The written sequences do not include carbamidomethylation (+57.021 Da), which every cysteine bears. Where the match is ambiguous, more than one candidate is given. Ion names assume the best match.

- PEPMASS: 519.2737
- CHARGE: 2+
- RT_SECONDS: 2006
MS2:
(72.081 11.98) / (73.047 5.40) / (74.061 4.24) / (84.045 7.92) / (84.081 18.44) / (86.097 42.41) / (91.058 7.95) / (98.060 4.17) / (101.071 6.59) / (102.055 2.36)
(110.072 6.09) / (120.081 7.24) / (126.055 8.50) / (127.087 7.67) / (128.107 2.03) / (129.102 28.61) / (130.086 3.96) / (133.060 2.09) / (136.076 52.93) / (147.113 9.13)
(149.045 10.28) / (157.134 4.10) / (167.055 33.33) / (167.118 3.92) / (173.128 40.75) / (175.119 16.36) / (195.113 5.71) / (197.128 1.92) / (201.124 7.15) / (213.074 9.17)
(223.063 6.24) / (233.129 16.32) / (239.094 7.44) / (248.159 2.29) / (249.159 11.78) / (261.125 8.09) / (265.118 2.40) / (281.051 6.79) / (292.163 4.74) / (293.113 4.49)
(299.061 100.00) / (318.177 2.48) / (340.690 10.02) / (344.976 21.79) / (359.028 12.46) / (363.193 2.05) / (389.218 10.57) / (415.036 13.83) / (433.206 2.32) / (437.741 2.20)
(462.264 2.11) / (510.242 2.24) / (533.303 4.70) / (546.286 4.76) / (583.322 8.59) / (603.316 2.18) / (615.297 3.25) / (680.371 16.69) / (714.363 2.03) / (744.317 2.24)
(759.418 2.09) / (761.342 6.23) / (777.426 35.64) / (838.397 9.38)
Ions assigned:
ion	m/z
y1 +R	175.12
y3 +VD	389.22
y5 +PP	583.32
y5++	292.16
y6 +P	680.37
y6++	340.69
y7 +P	777.43
y8++ +P	437.74
b2 +YP	261.13
y7-H2O	759.42
a2	233.13
int(PPPPVD)	603.32
V immonium	72.08
Y immonium	136.08
ID: YPPPPPVDR
Confidence: 99%
Other candidates: none
Calculated monoisotopic mass: 1036.5342 Da; Share of listed intensity explained: 27%; Bond coverage: 6 of 8; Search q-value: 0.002; Protein's organism: Dreissena polymorpha; Precursor neutral mass: 1036.533 Da; Residues whose order the peaks leave open: V7-D8
Likely interfering peptide: TVYELDGNK, charge 2, m/z 519.76; its peaks: y1 147.11, b2 201.12, y3 318.18, y4 433.21, y5 546.29, y7 838.40

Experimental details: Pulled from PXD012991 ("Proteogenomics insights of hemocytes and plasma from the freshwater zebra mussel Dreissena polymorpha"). Sampled organism(s): Dreissena polymorpha. Proteins were proteolysed with trypsin. Note that the instrument was Q Exactive.